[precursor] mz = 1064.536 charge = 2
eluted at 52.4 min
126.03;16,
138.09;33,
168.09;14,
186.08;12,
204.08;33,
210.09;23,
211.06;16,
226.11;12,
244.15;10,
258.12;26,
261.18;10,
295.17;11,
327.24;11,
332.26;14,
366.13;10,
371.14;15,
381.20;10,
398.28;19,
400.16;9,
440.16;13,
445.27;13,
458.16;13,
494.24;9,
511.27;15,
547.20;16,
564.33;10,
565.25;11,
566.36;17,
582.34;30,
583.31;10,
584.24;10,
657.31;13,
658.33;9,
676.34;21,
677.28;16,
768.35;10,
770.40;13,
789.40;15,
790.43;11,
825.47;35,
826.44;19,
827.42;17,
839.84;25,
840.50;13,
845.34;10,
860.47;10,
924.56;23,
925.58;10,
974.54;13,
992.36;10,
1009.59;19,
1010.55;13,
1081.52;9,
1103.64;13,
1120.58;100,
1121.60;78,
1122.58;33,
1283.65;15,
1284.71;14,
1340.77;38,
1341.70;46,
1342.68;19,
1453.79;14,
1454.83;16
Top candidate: EGAMSAQLGYPVVGWHIANK - 0.99
Mods: none | Chemical formula: C96H146N26O27S | Backbone bonds with an ion: 13 of 19 | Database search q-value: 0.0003 | Protein match: Dystroglycan 1 (DAG1, Q14118) | Taxon: Homo sapiens | Neutral mass: 2127.057 Da | Order not shown by the fragments: E1-A3, M4-A6, P11-V12, N19-K20
Peak identities:
mz,ion
244.15,y_2-NH3
258.12,b_3
261.18,y_2
332.26,y_3
371.14,b_4-H2O
445.27,y_4
458.16,b_5-H2O
547.20,b_6
564.33,y_5-H2O
582.34,y_5
583.31,y_5 M+1
657.31,b_7-H2O
768.35,y_6
770.40,b_8-H2O
825.47,y_7
826.44,y_7 M+1
845.34,b_9
924.56,y_8
925.58,y_8 M+1
1103.64,y_10-NH3
1120.58,y_10
1121.60,y_10 M+1
1283.65,y_11
1284.71,y_11 M+1
1340.77,y_12
1453.79,y_13

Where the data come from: The sample derives from Homo sapiens. The enzyme used for digestion was trypsin. Spectrometer: Orbitrap Fusion Lumos. Fragments were measured at unit resolution, so match them within 0.5 m/z.